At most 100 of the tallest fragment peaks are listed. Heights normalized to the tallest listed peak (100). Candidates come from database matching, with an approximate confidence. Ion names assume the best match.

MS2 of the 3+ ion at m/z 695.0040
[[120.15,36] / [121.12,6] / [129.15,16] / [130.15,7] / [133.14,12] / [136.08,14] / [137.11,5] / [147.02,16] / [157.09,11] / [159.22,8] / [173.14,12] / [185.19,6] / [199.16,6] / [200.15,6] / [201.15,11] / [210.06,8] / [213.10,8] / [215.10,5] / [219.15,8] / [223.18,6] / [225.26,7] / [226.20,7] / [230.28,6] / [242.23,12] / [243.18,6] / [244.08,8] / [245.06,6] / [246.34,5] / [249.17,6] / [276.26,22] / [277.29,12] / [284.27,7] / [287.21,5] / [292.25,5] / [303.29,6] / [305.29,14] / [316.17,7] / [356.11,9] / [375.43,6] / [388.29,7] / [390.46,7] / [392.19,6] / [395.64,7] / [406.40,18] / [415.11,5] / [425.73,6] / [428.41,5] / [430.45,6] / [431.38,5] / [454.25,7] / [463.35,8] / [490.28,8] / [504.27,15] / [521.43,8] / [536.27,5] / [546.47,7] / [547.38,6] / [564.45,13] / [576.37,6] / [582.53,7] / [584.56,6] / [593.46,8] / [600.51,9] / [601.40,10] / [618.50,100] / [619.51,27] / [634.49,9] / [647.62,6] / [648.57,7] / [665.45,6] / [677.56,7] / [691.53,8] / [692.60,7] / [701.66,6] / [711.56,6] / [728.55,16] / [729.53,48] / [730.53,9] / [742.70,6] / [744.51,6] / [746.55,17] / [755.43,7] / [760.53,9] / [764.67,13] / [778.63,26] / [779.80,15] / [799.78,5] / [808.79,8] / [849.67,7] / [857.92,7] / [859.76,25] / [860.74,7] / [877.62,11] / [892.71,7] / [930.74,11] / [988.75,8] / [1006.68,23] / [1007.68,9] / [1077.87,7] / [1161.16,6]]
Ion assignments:
120.15: imm(F)
201.15: b2
305.29: y3
406.40: y4
521.43: y5
564.45: b5
600.51: y6-H2O
601.40: y6-NH3
618.50: y6
619.51: y6 isotope
728.55: y7-H2O
729.53: y7-NH3
730.53: y7-NH3 isotope
746.55: y7
760.53: y14²⁺
764.67: b7
859.76: y8
860.74: y8 isotope
877.62: b8
930.74: y9
1006.68: b9
1007.68: b9 isotope
1077.87: y10
Sequences that fit:
* VTTM(+15.99)DAELEFAIQPN(+0.98)TTGK [secure]
Modifications: oxidation on M4 and deamidation on N15; Elemental formula: C89H143N21O34S; Calculated monoisotopic mass: 2081.9827 Da; Error: +3.6 ppm; Share of listed intensity explained: 42%; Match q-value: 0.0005; Neutral mass: 2081.990 Da; Order taken from the database: V1-T2, T3-D5, A6-E7, T17-K19

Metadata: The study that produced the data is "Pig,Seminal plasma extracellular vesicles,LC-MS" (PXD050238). Sample species: Sus scrofa domesticus. Sample conditions: strain: Yorkshire; material: seminal plasma extracellular vesicles; extract: ultracentrifugation-isolated vesicles, urea lysis, FASP trypsin digest. Peptides were generated by digestion with trypsin. Instrument: Orbitrap Fusion; fragmentation: HCD. Low-resolution MS/MS; allow 0.5 m/z on fragment masses.